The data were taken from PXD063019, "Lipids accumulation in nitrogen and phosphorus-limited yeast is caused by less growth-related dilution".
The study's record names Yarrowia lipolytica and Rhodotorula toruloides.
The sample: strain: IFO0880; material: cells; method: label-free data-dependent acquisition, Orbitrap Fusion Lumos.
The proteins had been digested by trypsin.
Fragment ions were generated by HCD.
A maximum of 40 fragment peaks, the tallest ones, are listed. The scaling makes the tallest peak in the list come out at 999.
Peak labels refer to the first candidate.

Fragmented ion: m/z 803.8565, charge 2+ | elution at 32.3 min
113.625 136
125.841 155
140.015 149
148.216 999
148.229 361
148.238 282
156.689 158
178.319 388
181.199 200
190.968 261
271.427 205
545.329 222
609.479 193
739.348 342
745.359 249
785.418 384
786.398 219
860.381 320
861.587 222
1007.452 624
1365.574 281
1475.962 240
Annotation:
mz,ion
745.359,y7
860.381,y8
1007.452,y9
1365.574,y13
Best hit: AAVDDGAFDSNPNSAR
Assignment confidence: very likely, 90%
Other candidates: nothing close
PTMs: none; Calculated mass: 1605.7019 Da; Precursor error: -2.2 ppm; Backbone bonds with an ion: 4 of 15; Neutral mass: 1605.698 Da; Order taken from the database: A1-V3, D4-A7, S10-R16